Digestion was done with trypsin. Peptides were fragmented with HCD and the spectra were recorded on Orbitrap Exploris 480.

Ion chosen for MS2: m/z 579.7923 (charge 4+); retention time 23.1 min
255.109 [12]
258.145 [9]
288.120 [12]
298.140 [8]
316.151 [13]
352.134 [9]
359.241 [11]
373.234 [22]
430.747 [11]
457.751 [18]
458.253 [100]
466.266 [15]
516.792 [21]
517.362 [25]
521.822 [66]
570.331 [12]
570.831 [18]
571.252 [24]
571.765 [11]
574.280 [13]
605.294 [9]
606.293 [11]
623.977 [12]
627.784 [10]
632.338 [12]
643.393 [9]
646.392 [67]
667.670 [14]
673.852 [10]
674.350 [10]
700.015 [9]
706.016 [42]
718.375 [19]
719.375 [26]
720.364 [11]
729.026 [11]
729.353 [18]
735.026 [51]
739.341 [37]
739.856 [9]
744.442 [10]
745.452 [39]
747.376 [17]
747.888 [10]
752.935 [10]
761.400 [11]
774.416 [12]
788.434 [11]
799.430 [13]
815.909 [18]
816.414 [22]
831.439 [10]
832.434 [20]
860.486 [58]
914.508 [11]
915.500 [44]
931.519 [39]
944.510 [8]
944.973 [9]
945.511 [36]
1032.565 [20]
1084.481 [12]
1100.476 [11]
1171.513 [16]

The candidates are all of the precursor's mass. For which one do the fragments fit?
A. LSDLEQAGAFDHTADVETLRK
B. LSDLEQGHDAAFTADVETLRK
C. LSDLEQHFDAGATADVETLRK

Selected: C, LSDLEQHFDAGATADVETLRK. The b and y ion matches total 14 for A, 14 for B and 16 for C.

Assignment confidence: 0.99
Peak assignments:
* 646.392 = y5
* 745.452 = y6
* 373.234 = y6^2
* 860.486 = y7
* 430.747 = y7^2
* 931.519 = y8
* 466.266 = y8^2
* 1032.565 = y9
* 516.792 = y9^2
* 673.852 = y13^2
* 747.376 = y14^2
* 815.909 = y15^2
* 667.670 = y18^3
* 706.016 = y19^3
* 735.026 = y20^3
* 316.151 = b3
* 914.508 = y8-17
* 457.751 = y8-17^2
* 298.140 = b3-18
* 288.120 = int(TAD)
* 674.350 = y13^2 iso1
* 816.414 = y15^2 iso1